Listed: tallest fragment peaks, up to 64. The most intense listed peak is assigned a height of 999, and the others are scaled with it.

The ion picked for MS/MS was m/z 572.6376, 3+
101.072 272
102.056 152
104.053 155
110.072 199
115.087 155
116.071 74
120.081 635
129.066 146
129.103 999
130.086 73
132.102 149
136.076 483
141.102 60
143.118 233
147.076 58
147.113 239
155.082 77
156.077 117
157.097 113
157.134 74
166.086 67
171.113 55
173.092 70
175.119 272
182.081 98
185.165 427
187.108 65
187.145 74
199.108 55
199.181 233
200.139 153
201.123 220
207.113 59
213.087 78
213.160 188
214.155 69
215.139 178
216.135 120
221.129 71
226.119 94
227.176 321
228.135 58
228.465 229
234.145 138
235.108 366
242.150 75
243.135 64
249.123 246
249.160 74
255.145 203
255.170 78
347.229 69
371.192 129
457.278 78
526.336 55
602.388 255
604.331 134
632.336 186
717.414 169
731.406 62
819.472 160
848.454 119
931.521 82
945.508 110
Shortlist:
- SKQLEQGPMIEQLSK 90%
PTMs: none
Theoretical neutral mass: 1714.8924 Da
Explained intensity: 27%
Backbone bonds with an ion: 9 of 14
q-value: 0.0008
Organism: Mus musculus
Neutral mass: 1714.891 Da
Order taken from the database: S1-K2, Q3-L4, E5-G7, E11-Q12
Identified fragments: y1 +K 147.113; y2 +S 234.145; y3 +L 347.229; y5 +EQ 604.331; y6 +I 717.414; y7 +M 848.454; y8 +P 945.508; b2 +SK 216.135; b4 +QL 457.278; y1-H2O 129.103; y1-NH3 130.086; b2-NH3 199.108; Q immonium 101.072; E immonium 102.056; M immonium 104.053

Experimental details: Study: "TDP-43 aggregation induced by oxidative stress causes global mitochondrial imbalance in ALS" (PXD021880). The sample originates from Mus musculus. Digested with trypsin. Analysis was carried out on Q Exactive HF. Charge deconvolution was applied to those fragments whose charge was readable.